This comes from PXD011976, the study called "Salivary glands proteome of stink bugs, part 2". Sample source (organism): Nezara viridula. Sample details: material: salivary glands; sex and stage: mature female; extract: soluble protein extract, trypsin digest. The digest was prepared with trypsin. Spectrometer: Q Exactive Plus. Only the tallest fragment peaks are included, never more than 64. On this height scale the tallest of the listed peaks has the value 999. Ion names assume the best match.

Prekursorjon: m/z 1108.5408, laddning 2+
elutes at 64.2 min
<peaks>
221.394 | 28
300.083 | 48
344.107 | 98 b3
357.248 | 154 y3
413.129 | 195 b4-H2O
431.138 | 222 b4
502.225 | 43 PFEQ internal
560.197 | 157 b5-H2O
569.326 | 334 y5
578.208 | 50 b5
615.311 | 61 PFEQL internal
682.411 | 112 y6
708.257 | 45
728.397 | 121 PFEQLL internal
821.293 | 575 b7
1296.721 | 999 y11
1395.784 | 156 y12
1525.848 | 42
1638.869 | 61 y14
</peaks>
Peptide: [Acetyl]-ADDSFNEVPFEQLLPDPIK
Assignment confidence: 0.90
Not ruled out: none
Modifications: acetylation on the N-terminus
Calculated monoisotopic mass: 2215.0685 Da
Bonds covered: 8 of 18
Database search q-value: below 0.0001
Protein match: Nucleosome assembly protein 1-like 4 (NEZAVI_LOCUS3633, A0A9P0EA57)
Stretches of unproven order: A1-D3, N6-E7, P9-L13, P15-D16, P17-K19